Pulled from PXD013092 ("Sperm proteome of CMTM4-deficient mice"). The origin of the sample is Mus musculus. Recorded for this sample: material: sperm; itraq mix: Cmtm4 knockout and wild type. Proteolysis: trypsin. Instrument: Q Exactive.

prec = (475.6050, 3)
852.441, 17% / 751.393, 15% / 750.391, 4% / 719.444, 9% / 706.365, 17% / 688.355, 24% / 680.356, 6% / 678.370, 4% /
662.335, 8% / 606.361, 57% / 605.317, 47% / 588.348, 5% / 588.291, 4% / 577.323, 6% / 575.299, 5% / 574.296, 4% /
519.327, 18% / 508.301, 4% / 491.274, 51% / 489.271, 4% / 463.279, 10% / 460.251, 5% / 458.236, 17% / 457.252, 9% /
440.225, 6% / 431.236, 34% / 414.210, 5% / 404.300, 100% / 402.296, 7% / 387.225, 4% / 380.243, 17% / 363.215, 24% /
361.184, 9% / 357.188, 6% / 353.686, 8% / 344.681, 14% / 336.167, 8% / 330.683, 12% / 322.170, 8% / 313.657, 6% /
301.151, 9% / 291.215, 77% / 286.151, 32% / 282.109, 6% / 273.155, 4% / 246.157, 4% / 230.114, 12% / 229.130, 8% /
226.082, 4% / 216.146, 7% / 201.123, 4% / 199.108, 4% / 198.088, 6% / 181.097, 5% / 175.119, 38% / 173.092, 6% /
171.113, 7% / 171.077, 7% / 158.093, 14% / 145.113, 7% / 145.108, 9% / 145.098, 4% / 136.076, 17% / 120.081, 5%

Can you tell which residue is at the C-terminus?
K = lysine.

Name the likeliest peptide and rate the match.
[iTRAQ4plex]-AFQNTLSDLK[iTRAQ4plex]
Confidence: high

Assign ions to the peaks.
{"y1": 291.22, "y2": 404.30, "y3": 519.33, "y4": 606.36, "y5": 719.44, "b1": 216.15, "b2": 363.22, "b3": 491.27, "b4": 605.32, "b5": 706.37, "y4-H2O": 588.35, "b4-NH3": 588.29, "b5-H2O": 688.36, "a3": 463.28, "a4": 577.32, "a5": 678.37, "int. LS": 201.12, "imm F": 120.08, "intact tag": 145.11}

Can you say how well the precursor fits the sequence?
The theoretical value, m/z 475.6044, yields a relative error of +1.2 ppm.

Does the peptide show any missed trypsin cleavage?
No, none.